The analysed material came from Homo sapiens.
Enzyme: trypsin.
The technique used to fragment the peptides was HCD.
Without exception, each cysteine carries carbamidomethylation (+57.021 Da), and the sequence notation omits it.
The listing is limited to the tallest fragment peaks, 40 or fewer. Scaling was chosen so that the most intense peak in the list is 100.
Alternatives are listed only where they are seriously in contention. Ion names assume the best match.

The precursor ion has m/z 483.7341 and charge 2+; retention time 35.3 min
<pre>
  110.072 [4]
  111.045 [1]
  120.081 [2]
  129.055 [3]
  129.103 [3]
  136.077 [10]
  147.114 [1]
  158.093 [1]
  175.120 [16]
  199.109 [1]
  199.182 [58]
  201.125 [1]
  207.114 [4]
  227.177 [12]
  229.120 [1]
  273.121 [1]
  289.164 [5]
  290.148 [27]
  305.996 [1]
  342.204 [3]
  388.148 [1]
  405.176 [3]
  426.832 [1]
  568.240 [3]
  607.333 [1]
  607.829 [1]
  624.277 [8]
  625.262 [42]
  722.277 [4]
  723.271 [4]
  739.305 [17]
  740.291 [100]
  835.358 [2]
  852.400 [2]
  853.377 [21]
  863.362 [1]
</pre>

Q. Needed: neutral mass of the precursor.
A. With 1.00728 as the proton mass, (m/z − 1.00728) × 2 = 965.454 Da.

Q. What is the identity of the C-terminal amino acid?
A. Arginine, R.

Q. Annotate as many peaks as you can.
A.
175.120  y1 +R
290.148  y2 +N[+0.9840]
405.176  y3 +D
568.240  y4 +Y
625.262  y5 +G
740.291  y6 +D
853.377  y7 +L
227.177  b2 +LL
342.204  b3 +D
158.093  y1-NH3
273.121  y2-NH3
388.148  y3-NH3
722.277  y6-H2O
835.358  y7-H2O
199.182  a2
201.125  int(LD-CO)
229.120  int(LD)
136.077  imm Y

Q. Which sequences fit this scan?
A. LLDGYDN[+0.9840]R
Match probability: 99%